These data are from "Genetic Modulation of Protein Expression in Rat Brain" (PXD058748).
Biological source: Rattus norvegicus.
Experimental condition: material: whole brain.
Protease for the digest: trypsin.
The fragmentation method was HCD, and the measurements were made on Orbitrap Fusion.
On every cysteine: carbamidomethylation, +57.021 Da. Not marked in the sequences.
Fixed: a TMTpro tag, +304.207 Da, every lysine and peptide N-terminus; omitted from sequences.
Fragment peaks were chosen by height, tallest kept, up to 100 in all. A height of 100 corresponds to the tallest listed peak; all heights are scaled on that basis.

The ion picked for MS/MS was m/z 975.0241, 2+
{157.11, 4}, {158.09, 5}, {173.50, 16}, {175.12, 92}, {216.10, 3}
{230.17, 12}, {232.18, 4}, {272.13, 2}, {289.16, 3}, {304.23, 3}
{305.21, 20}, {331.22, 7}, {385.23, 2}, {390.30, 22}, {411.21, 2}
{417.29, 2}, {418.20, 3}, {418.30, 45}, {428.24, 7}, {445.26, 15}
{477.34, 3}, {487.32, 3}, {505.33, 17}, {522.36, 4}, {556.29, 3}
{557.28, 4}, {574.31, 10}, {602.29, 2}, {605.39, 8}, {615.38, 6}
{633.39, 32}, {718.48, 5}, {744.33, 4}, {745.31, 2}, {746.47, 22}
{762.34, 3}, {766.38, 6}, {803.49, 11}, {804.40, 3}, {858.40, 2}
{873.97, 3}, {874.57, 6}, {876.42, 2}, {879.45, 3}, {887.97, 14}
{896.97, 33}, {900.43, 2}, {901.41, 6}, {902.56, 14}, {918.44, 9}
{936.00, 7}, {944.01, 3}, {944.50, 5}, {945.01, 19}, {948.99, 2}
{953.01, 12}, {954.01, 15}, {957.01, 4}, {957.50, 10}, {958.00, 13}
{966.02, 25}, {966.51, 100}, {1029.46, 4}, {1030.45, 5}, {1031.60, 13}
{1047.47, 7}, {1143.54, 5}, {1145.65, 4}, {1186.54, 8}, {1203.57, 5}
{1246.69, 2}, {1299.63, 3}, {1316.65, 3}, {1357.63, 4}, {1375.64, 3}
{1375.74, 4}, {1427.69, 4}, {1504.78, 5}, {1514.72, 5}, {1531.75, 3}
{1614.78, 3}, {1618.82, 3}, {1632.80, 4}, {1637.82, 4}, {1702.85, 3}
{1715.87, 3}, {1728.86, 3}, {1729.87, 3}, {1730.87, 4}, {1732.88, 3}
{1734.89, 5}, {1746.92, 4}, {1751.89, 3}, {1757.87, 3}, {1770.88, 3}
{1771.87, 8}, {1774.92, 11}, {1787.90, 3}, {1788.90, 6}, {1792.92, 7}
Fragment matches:
175.12: y(1)
331.22: y(2)
445.26: y(3)
574.31: y(4)
804.40: y(6)
918.44: y(7)
1047.47: y(8)
1203.57: y(10)
602.29: y(10)²⁺
1316.65: y(11)
1531.75: y(13)
766.38: y(13)²⁺
418.30: b(1)
505.33: b(2)
633.39: b(3)
746.47: b(4)
803.49: b(5)
902.56: b(6)
1031.60: b(7)
1145.65: b(8)
1246.69: b(9)
1375.74: b(10)
1504.78: b(11)
1618.82: b(12)
1774.92: b(13)
887.97: b(13)²⁺
157.11: y(1)-H2O
158.09: y(1)-NH3
428.24: y(3)-NH3
556.29: y(4)-H2O
557.28: y(4)-NH3
900.43: y(7)-H2O
901.41: y(7)-NH3
1029.46: y(8)-H2O
1030.45: y(8)-NH3
1186.54: y(10)-NH3
1299.63: y(11)-NH3
1427.69: y(12)-NH3
1514.72: y(13)-NH3
487.32: b(2)-H2O
615.38: b(3)-H2O
879.45: b(13)-NH3²⁺
390.30: a(1)
477.34: a(2)
605.39: a(3)
718.48: a(4)
874.57: a(6)
1746.92: a(13)
966.02: prec-H2O²⁺
966.51: prec-NH3²⁺
216.10: int. SQ
305.21: tag ion
Call: LSQIGVENTEENRR 0.99
Modified residues: only the fixed ones
Chemical formula: C74[13C]7H138N24[15N]2O29
Calculated mass: 1948.0299 Da
Cleavages seen: 13 of 13